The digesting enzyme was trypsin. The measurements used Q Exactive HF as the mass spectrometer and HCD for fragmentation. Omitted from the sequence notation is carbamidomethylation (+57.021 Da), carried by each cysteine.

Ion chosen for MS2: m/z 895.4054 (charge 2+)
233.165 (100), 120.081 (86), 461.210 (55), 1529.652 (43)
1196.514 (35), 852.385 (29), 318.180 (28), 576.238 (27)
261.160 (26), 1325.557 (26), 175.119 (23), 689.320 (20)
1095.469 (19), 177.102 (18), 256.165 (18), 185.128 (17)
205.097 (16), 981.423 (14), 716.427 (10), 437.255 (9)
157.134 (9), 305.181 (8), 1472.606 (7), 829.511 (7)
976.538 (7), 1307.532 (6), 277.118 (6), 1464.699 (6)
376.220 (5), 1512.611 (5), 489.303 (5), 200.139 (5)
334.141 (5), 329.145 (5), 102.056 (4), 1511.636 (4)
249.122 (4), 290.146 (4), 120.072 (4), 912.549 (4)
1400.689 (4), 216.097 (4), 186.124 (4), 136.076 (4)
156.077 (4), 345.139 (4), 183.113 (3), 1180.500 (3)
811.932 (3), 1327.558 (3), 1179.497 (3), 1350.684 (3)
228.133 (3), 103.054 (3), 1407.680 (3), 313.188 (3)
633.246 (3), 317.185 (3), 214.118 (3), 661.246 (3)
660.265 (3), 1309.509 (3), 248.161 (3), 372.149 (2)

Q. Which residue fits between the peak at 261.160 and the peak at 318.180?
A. The residue mass of glycine (G) is 57.021, which matches the gap of 57.020.

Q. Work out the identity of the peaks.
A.
y1	175.119
y2	290.146
y4	461.210
y5	576.238
y6	689.320
y7	852.385
y8	981.423
y9	1095.469
y10	1196.514
y11	1325.557
y13	1529.652
b2	261.160
b3	318.180
y10-NH3	1179.497
y11-H2O	1307.532
y13-H2O	1511.636
y13-NH3	1512.611
a2	233.165
internal GF-CO	177.102
internal GF	205.097
internal TN	216.097
internal FE-CO	249.122
internal FE	277.118
internal GFE	334.141
internal ETN	345.139
Imm-E	102.056
Imm-F	120.081
Imm-Y	136.076
y10-NH3 isotope	1180.500

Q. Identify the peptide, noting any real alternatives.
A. FIGFETNEYLN(+0.98)GNDR - confident, 99%